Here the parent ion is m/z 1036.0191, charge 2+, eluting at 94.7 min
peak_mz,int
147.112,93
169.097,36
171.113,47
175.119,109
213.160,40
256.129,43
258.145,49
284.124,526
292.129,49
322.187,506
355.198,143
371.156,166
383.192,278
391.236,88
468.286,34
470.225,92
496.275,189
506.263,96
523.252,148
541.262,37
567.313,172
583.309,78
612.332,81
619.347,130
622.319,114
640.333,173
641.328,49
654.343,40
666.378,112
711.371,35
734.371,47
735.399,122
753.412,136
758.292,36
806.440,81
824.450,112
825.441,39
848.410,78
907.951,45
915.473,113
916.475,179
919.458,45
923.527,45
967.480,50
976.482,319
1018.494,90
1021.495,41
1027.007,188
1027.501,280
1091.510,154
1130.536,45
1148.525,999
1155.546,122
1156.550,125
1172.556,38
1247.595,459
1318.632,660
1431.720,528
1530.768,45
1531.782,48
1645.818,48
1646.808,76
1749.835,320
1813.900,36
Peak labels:
y11	1148.53
y13	1318.63
y14	1431.72
PAD internal	284.12
y12	1247.60
y9	976.48
precursor-NH3(2+)	1027.50
PADV internal	383.19
PADVL internal	496.28
precursor-H2O(2+)	1027.01
b7	640.33
PADVLA internal	567.31
SPAD internal	371.16
y10	1091.51
b6-H2O	523.25
b4	355.20
b8	753.41
y5	619.35
b8-H2O	735.40
b7-H2O	622.32
b9	824.45
y4	506.26
y1	147.11
y3	391.24
a7	612.33
b9-H2O	806.44
y7	848.41
y16 13C	1646.81
b3	258.15
y16	1645.82
y15 13C	1531.78
y6	734.37
b2	171.11
y11-H2O	1130.54
b10	923.53
y8	919.46
y15	1530.77
SPA internal	256.13
VL internal	213.16
b6	541.26
PA internal	169.10
y18	1813.90
Leading candidate: GLSPADVLAVGDGANDLDMLK
Chance of being right: 99%
PTMs: none
Calculated monoisotopic mass: 2070.0303 Da
Share of listed intensity explained: 76%
Bond coverage: 18 of 20
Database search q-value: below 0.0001
Source protein: Phosphoserine phosphatase (Pden_0812, A1B080)
Protein positions: 228-248
Protein's organism: Paracoccus denitrificans
Order not fixed by the main ion series: G1-L2, M19-L20

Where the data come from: The sample was obtained from Paracoccus denitrificans SD1. Cell pellets lysed in detergent with heat and sonication, reduced (TCEP), alkylated (iodoacetamide), SP3 cleanup and tryptic digest, C18 desalting; nanoLC C18 reversed-phase, Orbitrap, data-independent acquisition. Proteolysis: trypsin. Spectra were acquired by HCD fragmentation; the instrument was Orbitrap Exploris 480.